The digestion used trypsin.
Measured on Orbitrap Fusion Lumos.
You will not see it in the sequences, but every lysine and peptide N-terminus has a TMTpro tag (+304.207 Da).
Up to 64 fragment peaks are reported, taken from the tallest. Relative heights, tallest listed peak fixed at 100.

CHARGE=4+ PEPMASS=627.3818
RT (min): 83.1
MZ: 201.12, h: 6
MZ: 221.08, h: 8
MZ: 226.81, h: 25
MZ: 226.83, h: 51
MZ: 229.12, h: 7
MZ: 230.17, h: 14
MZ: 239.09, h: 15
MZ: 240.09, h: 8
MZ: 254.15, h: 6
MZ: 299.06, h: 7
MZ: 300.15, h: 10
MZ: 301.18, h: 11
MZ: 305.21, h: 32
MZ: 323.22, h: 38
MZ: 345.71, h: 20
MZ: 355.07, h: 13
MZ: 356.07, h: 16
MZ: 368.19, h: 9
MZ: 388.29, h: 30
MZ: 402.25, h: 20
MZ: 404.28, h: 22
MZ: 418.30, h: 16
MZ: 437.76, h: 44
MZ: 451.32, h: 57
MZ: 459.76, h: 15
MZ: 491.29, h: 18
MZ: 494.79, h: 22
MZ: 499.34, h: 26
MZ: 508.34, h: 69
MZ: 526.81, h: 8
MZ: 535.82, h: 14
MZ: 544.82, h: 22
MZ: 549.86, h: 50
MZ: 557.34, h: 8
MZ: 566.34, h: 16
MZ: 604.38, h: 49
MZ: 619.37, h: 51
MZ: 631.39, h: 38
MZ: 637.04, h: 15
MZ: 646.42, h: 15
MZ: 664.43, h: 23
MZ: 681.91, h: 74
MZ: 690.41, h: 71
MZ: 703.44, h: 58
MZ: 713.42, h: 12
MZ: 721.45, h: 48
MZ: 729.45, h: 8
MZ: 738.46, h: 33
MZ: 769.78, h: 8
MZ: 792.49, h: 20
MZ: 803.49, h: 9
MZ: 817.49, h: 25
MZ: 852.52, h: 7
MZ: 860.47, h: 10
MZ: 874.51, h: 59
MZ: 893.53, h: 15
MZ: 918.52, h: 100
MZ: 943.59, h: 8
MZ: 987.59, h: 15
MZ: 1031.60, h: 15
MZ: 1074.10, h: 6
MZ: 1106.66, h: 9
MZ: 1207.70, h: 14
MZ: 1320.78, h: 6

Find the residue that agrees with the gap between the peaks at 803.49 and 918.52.
The interval measures 115.03 and matches aspartate (D), residue mass 115.03.

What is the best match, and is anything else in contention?
VSQALDILTYTNKK
Estimated probability: 99%

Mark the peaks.
y1 = 451.32; y3 2+ = 499.34; y4 2+ = 549.86; y5 2+ = 631.39; y6 2+ = 681.91; y7 2+ = 738.46; y9 2+ = 852.52; b1 = 404.28; b3 = 619.37; b4 = 690.41; b5 = 803.49; b6 = 918.52; b7 = 1031.60; y7-H2O 2+ = 729.45; internal-ALD = 300.15; tag ion = 305.21